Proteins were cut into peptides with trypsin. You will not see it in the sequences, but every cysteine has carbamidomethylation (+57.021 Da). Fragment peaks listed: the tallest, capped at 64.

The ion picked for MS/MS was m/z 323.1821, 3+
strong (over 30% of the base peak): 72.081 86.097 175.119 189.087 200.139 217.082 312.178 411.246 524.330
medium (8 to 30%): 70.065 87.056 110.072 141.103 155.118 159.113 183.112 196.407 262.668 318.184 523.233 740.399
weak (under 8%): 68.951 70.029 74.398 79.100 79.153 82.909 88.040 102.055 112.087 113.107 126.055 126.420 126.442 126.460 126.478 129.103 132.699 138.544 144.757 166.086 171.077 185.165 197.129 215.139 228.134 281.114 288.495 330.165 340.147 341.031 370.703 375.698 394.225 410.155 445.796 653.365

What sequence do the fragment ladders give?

The 3+ precursor ion, m/z 323.1821, has neutral mass 966.524 Da.

y-ion ladder, read starting at the C-terminus, from H2O plus a proton (19.018):
y1 175.119: +156.101 = R
y2 312.178: +137.059 = H
y3 411.246: +99.068 = V
y4 524.330: +113.084 = L/I
y5 653.365: +129.035 = E
y6 740.399: +87.034 = S
Between the last y ion and the whole peptide (MH+): 227.13 = a gap that may be A + R, or L/I + N, or Q + V (this step gives no order)

Reading, N- to C-terminus: (227.13 Da)SELVHR (unresolved stretches are given as masses). L = Leu or Ile.

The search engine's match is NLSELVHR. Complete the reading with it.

- NL: calculated 227.127, observed 227.13
Total: 966.525 Da calculated, 966.524 Da from the precursor.

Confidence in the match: very high, 99%
Assigned peaks: imm(V) at 72.081, imm(L/I) at 86.097, a1 at 87.056, imm(E) at 102.055, imm(H) at 110.072, imm(R-NH3) at 112.087, y1 at 175.119, SE-CO internal at 189.087, a2 at 200.139, SE internal at 217.082, b2 at 228.134, y4^2+ at 262.668, y2 at 312.178, y5-H2O^2+ at 318.184, LSE internal at 330.165, y6^2+ at 370.703, y3 at 411.246, y4 at 524.330, y5 at 653.365, y6 at 740.399